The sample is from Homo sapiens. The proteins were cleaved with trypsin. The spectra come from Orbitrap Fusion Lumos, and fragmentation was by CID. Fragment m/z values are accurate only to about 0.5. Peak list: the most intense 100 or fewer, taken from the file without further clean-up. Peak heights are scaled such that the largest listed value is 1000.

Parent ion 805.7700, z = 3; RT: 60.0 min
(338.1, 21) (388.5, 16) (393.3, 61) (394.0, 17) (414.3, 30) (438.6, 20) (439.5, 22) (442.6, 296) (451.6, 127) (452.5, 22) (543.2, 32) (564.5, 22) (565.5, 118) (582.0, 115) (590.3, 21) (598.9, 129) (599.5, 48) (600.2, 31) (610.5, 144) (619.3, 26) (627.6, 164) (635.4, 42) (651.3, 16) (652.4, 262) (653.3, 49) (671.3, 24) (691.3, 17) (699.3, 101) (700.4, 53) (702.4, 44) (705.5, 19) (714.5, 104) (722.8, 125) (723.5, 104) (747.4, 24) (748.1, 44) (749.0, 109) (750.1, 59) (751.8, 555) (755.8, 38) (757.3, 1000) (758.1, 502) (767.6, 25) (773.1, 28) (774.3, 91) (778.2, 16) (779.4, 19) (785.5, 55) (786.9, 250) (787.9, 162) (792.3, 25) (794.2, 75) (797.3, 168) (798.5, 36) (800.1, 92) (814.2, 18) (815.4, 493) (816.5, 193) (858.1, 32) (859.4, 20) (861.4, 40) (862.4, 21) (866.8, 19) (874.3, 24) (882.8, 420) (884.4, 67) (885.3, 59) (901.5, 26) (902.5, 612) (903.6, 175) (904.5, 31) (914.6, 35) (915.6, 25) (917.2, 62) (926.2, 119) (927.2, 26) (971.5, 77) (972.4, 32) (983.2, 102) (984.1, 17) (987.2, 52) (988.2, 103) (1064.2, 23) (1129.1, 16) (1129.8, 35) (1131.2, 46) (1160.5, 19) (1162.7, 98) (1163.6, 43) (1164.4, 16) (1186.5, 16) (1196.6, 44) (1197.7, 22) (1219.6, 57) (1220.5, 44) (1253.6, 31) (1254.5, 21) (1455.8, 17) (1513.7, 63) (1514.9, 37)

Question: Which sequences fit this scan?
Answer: [TMTpro]-HPYTVPYGPQGVYSNK[TMTpro]
Chance of being right: 99%

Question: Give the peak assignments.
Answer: 565.5 -> y2, 652.4 -> y3, 815.4 -> y4, 914.6 -> y5, 1196.6 -> y8, 598.9 -> y8(2+), 627.6 -> y9(2+), 1513.7 -> y11, 757.3 -> y11(2+), 702.4 -> b3, 902.5 -> b5, 1162.7 -> b7, 582.0 -> b7(2+), 1219.6 -> b8, 610.5 -> b8(2+), 722.8 -> b10(2+), 751.8 -> b11(2+), 882.8 -> b13(2+), 926.2 -> b14(2+), 983.2 -> b15(2+), 635.4 -> y3-NH3, 785.5 -> b4-H2O, 414.3 -> a1, 451.6 -> b5(2+) or y1, 800.1 -> precursor-H2O(3+), 653.3 -> y3 iso1, 816.5 -> y4 iso1, 903.6 -> b5 iso1, 915.6 -> y5 iso1, 1163.6 -> b7 iso1, 1197.7 -> y8 iso1, 1220.5 -> b8 iso1, 1514.9 -> y11 iso1

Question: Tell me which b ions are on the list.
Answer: b3, b5, b7, b8, b10, b11, b13, b14 and b15.

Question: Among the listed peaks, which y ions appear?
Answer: y2, y3, y4, y5, y8, y9 and y11.

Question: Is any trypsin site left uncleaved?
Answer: Zero.